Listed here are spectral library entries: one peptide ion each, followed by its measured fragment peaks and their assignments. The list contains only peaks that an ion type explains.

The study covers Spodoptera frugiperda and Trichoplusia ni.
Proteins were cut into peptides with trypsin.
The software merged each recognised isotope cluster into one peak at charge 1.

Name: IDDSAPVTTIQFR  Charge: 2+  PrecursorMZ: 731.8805
120.081	5	imm(F)
159.077	3	SA internal
169.097	2	AP internal
169.134	14	PV-CO internal
175.119	10	y1
185.056	5	DS-H2O internal
197.129	9	PV internal
201.124	8	a2
203.066	5	DS internal
229.118	12	b2
231.061	6	DD internal
256.093	7	DSA-H2O internal
274.103	3	DSA internal
280.166	3	PVT-H2O internal
298.176	6	PVT internal
300.083	23	DDS-H2O internal
318.093	9	DDS internal
322.187	3	y2
344.145	9	b3
389.131	8	DDSA internal
399.225	3	PVTT internal
413.166	5	b4-H2O
431.177	3	b4
433.220	2	y3-NH3
450.246	5	y3
563.331	4	y4
664.379	7	y5
765.425	23	y6
864.494	8	y7
943.538	4	y8-H2O
944.525	4	y8-NH3
961.547	100	y8
1032.583	7	y9
1119.619	5	y10
1234.645	5	y11
1349.671	4	y12
Probability correct: 99%

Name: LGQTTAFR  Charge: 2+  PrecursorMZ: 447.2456
112.087	3	imm(R-NH3)
120.081	11	imm(F)
143.118	15	a2
158.092	10	y1-NH3
171.113	26	b2
175.119	47	y1
186.087	9	GQ internal
212.103	5	QT-H2O internal
219.113	4	AF internal
230.113	3	QT internal
271.176	4	a3
287.136	3	GQT internal
299.171	7	b3
305.161	14	y2-NH3
322.187	21	y2
376.198	5	y3-NH3
393.224	28	y3
494.272	47	y4
595.319	82	y5
705.367	43	y6-H2O
706.353	13	y6-NH3
723.377	23	y6
762.389	13	y7-H2O
763.375	29	y7-NH3
780.399	100	y7
Probability correct: 99%

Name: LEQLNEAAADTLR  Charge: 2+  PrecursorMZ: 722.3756
175.119	46	y1
214.155	19	QL-CO internal
215.139	50	a2
216.098	10	NE-CO internal
225.124	9	b2-H2O
240.098	17	EQ-H2O internal
242.150	14	QL internal
243.134	42	b2
244.093	13	NE internal
258.109	18	EQ internal
315.129	9	NEA internal
371.192	54	b3
389.251	55	y3
504.278	15	y4
575.315	30	y5
646.353	53	y6
717.390	76	y7
846.431	44	y8
943.449	15	y9-NH3
960.475	100	y9
1073.559	57	y10
1183.612	23	y11-H2O
1184.593	15	y11-NH3
1201.616	18	y11
Probability correct: 99%

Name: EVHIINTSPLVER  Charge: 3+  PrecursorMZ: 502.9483
110.072	20	imm(H)
158.092	4	y1-NH3
175.119	36	y1
183.149	13	PL-CO internal
201.123	15	a2
211.144	12	PL internal
223.156	4	HI-CO internal
229.118	5	b2
251.150	9	HI internal
287.135	3	y2-NH3
304.162	4	y2
310.212	3	PLV internal
348.167	12	b3-H2O
364.237	4	HII internal
366.177	27	b3
403.230	19	y3
461.251	10	b4-H2O
479.262	18	b4
516.315	19	y4
574.332	7	b5-H2O
592.347	8	b5
596.342	5	y5-NH3
613.367	100	y5
688.377	3	b6-H2O
700.396	6	y6
706.388	8	b6
789.425	7	b7-H2O
807.441	4	b7
Probability correct: 99%

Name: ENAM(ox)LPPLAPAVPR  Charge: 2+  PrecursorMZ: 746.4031
143.118	3	AV-CO internal
171.113	3	AV internal
175.119	11	y1
183.149	3	LP-CO internal
211.144	4	LP internal
219.080	5	AM(ox) internal
226.082	4	b2-H2O
244.093	3	b2
255.145	4	y2-NH3
272.172	13	y2
297.119	17	b3-H2O
315.130	10	b3
333.123	3	NAM(ox) internal
379.234	6	PPLA internal
444.152	17	b4-H2O
462.164	6	b4
539.331	13	y5
610.367	6	y6
820.505	15	y8
900.533	4	y9-NH3
917.557	100	y9
1030.644	9	y10
Probability correct: 99%